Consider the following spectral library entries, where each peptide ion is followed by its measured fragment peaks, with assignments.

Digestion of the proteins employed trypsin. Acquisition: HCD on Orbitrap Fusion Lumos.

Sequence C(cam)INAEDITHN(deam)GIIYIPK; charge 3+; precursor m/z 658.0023
129.103 | 3 <y1-H2O>
133.044 | 9 <a1>
136.076 | 7 <Imm-Y>
147.113 | 4 <y1>
155.119 | 5
161.038 | 3
183.114 | 3
201.107 | 3
226.156 | 9 <y2-H2O>
229.101 | 9
244.166 | 64 <y2>
246.128 | 100 <a2>
274.123 | 18 <b2>
357.252 | 5 <y3>
388.166 | 7 <b3>
430.157 | 4 <int NAED>
652.001 | 5 <precursor-H2O+++>
652.330 | 7 <precursor-NH3+++>
670.305 | 4 <b12++>
692.881 | 5 <y12++>
757.401 | 8 <y13++>
792.922 | 11 <y14++>
799.374 | 3 <b14-H2O++>
803.510 | 7 <y7>
840.940 | 4 <y15-H2O++>
841.434 | 8 <y15-NH3++>
849.450 | 10
849.944 | 48 <y15++>
855.424 | 5
896.378 | 4
906.487 | 5 <y16++>
918.535 | 7 <y8>
1055.596 | 6 <y9>
1066.491 | 5
1156.632 | 5 <y10>
1179.572 | 7
1341.663 | 7
1342.646 | 10
1454.743 | 4
1455.718 | 19
Confidence: secure

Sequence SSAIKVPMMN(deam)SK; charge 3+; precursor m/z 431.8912
120.081 | 44
129.066 | 13
129.103 | 100 <y1-H2O>
130.086 | 20 <y1-NH3>
136.076 | 28
147.076 | 33 <a2>
147.113 | 38 <y1>
157.133 | 14
159.113 | 13
171.150 | 21
173.130 | 13
175.072 | 18 <b2>
175.120 | 14
178.233 | 18
200.139 | 31
207.112 | 14
218.150 | 15
233.165 | 19
234.145 | 42 <y2>
242.187 | 14
349.173 | 20 <y3>
374.699 | 15
376.221 | 23
414.270 | 13
460.189 | 13
468.239 | 17 <y8++>
475.174 | 15
477.269 | 31
479.732 | 18
480.218 | 24 <y4>
515.242 | 32
515.757 | 14
601.334 | 24
611.251 | 15 <y5>
621.340 | 19
665.393 | 29 <b7-H2O>
708.309 | 82 <y6>
748.398 | 29
807.386 | 19 <y7>
865.474 | 15
Confidence: secure